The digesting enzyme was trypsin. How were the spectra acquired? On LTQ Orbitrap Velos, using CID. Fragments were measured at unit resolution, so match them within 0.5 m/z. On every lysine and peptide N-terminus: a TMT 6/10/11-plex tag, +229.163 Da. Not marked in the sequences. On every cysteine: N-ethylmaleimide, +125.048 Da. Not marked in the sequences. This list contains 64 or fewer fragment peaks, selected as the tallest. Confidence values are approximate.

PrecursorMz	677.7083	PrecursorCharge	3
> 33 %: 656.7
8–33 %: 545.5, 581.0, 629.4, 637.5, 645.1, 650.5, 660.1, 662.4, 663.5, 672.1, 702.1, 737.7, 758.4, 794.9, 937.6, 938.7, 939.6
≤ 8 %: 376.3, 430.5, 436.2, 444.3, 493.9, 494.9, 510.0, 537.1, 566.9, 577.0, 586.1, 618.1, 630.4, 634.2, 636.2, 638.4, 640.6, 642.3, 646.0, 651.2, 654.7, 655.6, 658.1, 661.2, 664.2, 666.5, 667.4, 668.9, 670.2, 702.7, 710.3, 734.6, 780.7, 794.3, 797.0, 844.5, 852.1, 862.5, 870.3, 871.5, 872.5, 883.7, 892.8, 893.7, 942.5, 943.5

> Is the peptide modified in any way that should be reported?
No, there is none to report.

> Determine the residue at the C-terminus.
R = arginine.

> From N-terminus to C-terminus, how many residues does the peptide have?
16 residues.

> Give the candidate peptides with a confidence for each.
YRPQIMAALEANPTAR (0.99)

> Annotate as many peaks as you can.
545.5 -> b7^2+; 581.0 -> b8^2+; 629.4 -> y6 or y12^2+; 637.5 -> b9^2+; 672.1 -> p-18^3+; 702.1 -> b10^2+; 737.7 -> b11^2+; 758.4 -> y7; 871.5 -> y8; 872.5 -> y8 13C; 942.5 -> y9